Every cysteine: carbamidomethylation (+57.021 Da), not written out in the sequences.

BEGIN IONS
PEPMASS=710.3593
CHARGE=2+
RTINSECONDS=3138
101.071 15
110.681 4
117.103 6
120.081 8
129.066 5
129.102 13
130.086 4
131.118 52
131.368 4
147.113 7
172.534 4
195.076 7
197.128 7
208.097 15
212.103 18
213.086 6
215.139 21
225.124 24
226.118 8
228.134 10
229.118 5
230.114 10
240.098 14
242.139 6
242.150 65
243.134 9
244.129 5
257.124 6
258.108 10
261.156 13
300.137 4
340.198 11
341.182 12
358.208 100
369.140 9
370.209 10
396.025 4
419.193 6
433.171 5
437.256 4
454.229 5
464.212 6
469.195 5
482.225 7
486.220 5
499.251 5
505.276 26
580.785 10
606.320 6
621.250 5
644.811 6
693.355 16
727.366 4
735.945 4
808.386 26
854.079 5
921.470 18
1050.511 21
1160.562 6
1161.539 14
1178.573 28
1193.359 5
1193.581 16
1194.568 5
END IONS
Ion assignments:
358.208  y3
242.150  b2
1178.573  y10
505.276  y4
808.386  y7
225.124  b2-NH3
1050.511  y9
215.139  int(EI-CO)
212.103  int(PN)
921.470  y8
693.355  y6
101.071  imm. Q
240.098  int(QE-H2O)
1161.539  y10-NH3
261.156  y2
129.102  y1-H2O
341.182  y3-NH3
340.198  y3-H2O
370.209  b3
580.785  y10-H2O^2+
258.108  int(QE)
230.114  int(QE-CO)
243.134  int(EI)
120.081  imm. F
147.113  y1
482.225  b4-NH3
1160.562  y10-H2O
606.320  y5
644.811  y11-H2O^2+
257.124  int(QQ)
229.118  int(ID)
499.251  b4
244.129  y2-NH3
486.220  int(QEID)
727.366  b6
130.086  y1-NH3
Rank 1: LQQEIDSTFPNK
Estimated confidence: 99%
Other candidates: -
Modifications: none
Molecular formula: C62H98N16O22
Theoretical neutral mass: 1418.7042 Da
Mass error: -0.1 ppm
Explained intensity: 72%
Measured neutral mass: 1418.704 Da

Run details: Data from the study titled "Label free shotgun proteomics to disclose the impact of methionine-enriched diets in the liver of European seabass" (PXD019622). The analysed material came from Dicentrarchus labrax. Proteins were subjected to digestion with trypsin. MS/MS acquired on Q Exactive.